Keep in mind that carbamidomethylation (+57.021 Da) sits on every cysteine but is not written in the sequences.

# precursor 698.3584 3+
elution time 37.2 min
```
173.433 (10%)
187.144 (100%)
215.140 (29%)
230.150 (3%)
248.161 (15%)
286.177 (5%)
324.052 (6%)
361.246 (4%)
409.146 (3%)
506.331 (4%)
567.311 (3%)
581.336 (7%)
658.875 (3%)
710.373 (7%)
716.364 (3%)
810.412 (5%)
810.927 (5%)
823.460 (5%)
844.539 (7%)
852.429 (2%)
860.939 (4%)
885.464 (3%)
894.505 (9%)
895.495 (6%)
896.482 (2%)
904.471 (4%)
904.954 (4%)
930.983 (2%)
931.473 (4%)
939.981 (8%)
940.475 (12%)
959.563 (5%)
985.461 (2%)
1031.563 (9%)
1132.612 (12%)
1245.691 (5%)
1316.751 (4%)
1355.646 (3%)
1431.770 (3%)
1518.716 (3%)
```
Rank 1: TIASTGMDALTHAIEGYITK [99%]
Modified residues: none
Molecular formula: C91H149N23O31S
Monoisotopic mass: 2092.0511 Da
Share of listed intensity explained: 80%
Cleavages seen: 15 of 19
Organism: Fusobacterium nucleatum
Precursor neutral mass: 2092.053 Da
Order not fixed by the main ion series: T1-I2, G6-M7, G16-Y17, T19-K20
Peak identities: 248.161: y2; 361.246: y3; 581.336: y5; 710.373: y6; 823.460: y7; 894.505: y8; 1031.563: y9; 1132.612: y10; 1245.691: y11; 1316.751: y12; 658.875: y12++; 1431.770: y13; 716.364: y13++; 810.412: y15++; 860.939: y16++; 904.471: y17++; 939.981: y18++; 215.140: b2; 286.177: b3; 230.150: y2-H2O; 852.429: y16-NH3++; 930.983: y18-H2O++; 931.473: y18-NH3++; 187.144: a2; 940.475: y18++ isotope

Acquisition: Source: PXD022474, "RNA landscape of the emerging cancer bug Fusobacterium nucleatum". Sample from Fusobacterium nucleatum subsp. nucleatum ATCC 23726. Conditions of this sample: strain: ATCC 23726. Protease: trypsin. Fragmentation: HCD; instrument: Orbitrap Fusion.